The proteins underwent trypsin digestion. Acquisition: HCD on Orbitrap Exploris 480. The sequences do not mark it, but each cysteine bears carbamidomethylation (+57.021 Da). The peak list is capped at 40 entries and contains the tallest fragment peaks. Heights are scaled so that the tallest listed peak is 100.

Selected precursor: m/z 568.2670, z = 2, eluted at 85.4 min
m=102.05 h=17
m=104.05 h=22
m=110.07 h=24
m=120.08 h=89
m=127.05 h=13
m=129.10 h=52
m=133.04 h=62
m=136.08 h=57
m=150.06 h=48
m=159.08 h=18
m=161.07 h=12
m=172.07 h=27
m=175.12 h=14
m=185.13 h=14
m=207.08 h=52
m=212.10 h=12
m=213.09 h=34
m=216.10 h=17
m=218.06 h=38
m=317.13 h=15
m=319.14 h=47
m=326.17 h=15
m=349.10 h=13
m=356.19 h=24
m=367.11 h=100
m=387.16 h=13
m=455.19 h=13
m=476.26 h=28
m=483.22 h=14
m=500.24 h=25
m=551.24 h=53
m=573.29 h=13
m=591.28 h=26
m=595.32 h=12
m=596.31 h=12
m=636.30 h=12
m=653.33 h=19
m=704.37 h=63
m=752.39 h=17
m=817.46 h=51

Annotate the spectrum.
- 150.06: y1 +M
- 207.08: y2 +G
- 367.11: y3 +C
- 216.10: b2 +NT
- 387.16: b4 +GN
- 500.24: b5 +L
- 349.10: y3-H2O
- 483.22: b5-NH3
- 595.32: b6-H2O
- 596.31: b6-NH3
- 653.33: b7-NH3
- 752.39: b8-NH3
- 317.13: int(GVC)
- 104.05: imm M
- 133.04: imm C(cam)

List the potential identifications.
NTGNLLGVCGM 0.99